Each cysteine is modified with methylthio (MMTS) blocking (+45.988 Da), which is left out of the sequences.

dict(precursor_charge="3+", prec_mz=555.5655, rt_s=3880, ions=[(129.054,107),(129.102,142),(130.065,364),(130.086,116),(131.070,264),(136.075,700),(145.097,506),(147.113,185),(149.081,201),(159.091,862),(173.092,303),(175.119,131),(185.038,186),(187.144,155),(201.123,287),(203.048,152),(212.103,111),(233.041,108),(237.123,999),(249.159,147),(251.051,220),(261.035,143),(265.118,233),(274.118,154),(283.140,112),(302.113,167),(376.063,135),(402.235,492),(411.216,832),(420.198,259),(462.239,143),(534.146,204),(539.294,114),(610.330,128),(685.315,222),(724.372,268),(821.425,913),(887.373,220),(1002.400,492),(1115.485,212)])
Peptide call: ECDWTYPNAHPSAK 90%
Modified residues: only the fixed ones | Chemical formula: C72H101N19O23S2 | Calculated mass: 1663.6759 Da | Error: -0.7 ppm | Explained intensity: 67% | Measured neutral mass: 1663.675 Da | Residues the ladder does not order: E1-Y6, P11-A13
Peak annotations: 129.102 (y1-H2O); 130.086 (y1-NH3); 136.075 (imm(Y)); 147.113 (y1); 159.091 (imm(W)); 201.123 (y2-NH3); 212.103 (PN internal); 237.123 (TY-CO internal); 251.051 (a2); 261.035 (b2-H2O); 265.118 (TY internal); 274.118 (DW-CO internal); 283.140 (PNA internal); 302.113 (DW internal); 376.063 (b3-H2O); 402.235 (y4); 411.216 (y8 2+); 420.198 (PNAH internal); 539.294 (y5); 610.330 (y6); 685.315 (y12-NH3 2+); 724.372 (y7); 821.425 (y8)

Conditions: The sample comes from Marchantia polymorpha. The proteins were cleaved with trypsin. Acquired on Orbitrap Exploris 480 with HCD.